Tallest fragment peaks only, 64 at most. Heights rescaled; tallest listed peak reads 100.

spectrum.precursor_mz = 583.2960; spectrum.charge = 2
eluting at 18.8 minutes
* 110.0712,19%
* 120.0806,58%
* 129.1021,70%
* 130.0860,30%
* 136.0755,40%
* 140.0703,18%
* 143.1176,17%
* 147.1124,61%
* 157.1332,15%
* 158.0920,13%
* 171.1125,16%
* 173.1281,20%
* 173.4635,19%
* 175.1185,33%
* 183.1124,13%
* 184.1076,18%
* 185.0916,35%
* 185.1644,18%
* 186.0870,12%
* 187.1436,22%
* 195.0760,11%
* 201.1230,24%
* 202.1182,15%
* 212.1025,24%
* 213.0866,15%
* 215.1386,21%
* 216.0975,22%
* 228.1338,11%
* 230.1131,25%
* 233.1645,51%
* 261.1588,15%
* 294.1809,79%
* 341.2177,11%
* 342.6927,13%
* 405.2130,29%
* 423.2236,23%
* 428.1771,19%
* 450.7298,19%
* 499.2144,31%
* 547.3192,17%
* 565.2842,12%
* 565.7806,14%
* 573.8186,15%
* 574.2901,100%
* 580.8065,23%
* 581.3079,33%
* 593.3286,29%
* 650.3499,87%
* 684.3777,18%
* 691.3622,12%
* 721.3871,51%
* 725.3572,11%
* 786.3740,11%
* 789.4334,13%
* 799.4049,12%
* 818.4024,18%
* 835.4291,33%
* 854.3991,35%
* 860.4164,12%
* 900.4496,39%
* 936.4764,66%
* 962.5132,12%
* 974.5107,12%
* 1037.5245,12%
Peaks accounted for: 120.0806 -> immonium F, 129.1021 -> y1-H2O, 130.0860 -> y1-NH3, 143.1176 -> internal GI-CO, 147.1124 -> y1, 158.0920 -> internal NA-CO, 171.1125 -> internal GI, 186.0870 -> internal NA, 202.1182 -> a2, 212.1025 -> b2-H2O, 213.0866 -> b2-NH3, 216.0975 -> internal TN, 228.1338 -> internal GGI, 230.1131 -> b2, 294.1809 -> y2, 405.2130 -> y3-H2O, 423.2236 -> y3, 428.1771 -> b4-NH3, 499.2144 -> b5-NH3, 574.2901 -> precursor-H2O^2, 593.3286 -> y5, 650.3499 -> y6, 721.3871 -> y7, 725.3572 -> b8-H2O, 818.4024 -> y8-NH3, 835.4291 -> y8, 854.3991 -> b9-H2O, 936.4764 -> y9, 1037.5245 -> y10
Peptide: QTTNAGGIEFK 99%
Formula: C50H80N14O18; Mass error: -0.0 ppm; Share of listed intensity explained: 60%; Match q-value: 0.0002; Residues whose order the peaks leave open: G7-I8

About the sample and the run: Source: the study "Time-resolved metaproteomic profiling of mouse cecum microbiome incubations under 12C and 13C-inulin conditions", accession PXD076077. Digest: trypsin. Mass spectrometer Orbitrap Fusion, fragmentation HCD.